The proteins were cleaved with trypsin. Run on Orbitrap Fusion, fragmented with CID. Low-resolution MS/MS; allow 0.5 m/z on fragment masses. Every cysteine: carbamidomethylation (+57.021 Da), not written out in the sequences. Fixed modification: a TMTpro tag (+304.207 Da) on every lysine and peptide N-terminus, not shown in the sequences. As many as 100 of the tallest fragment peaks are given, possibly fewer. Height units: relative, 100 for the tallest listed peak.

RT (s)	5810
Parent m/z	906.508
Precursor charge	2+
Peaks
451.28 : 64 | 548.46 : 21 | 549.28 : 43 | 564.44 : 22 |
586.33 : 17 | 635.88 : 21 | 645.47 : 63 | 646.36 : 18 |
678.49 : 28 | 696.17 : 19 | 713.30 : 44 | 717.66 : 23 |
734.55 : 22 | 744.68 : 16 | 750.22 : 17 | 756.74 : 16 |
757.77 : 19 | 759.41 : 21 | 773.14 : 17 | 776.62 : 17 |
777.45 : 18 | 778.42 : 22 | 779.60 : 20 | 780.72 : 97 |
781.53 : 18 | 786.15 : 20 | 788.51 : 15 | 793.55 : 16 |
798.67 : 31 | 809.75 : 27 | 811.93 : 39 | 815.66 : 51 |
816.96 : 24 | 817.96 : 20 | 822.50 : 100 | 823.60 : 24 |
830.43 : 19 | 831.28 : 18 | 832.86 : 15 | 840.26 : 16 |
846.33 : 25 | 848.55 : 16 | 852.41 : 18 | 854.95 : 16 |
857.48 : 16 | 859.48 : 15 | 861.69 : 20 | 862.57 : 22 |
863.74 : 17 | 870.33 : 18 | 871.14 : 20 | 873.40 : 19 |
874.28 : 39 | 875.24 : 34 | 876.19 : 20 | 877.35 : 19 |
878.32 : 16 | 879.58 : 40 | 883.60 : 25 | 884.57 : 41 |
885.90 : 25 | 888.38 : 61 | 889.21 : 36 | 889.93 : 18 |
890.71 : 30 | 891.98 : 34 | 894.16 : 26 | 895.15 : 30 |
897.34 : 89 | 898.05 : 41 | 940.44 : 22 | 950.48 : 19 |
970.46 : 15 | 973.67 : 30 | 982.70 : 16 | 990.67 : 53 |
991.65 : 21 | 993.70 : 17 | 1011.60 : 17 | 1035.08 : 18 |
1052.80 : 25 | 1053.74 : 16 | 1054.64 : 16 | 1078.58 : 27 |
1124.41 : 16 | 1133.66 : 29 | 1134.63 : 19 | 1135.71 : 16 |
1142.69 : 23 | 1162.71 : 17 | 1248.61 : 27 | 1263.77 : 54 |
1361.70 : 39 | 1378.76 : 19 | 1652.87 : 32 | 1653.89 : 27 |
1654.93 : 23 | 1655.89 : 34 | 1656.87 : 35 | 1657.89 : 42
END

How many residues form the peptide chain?
11 residues long.

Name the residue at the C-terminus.
K (lysine).

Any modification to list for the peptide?
No modification to report.

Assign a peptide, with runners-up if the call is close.
EDTGDQQGLLK (confident, 99%)

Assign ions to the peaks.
[(451.28, "y1"), (549.28, "b2"), (564.44, "y2"), (734.55, "y4"), (822.50, "b5"), (823.60, "b5 isotope"), (862.57, "y5"), (897.34, "parent-H2O++"), (950.48, "b6"), (973.67, "y6-NH3"), (990.67, "y6"), (991.65, "y6 isotope"), (1078.58, "b7"), (1162.71, "y8"), (1248.61, "b9"), (1263.77, "y9"), (1361.70, "b10"), (1378.76, "y10")]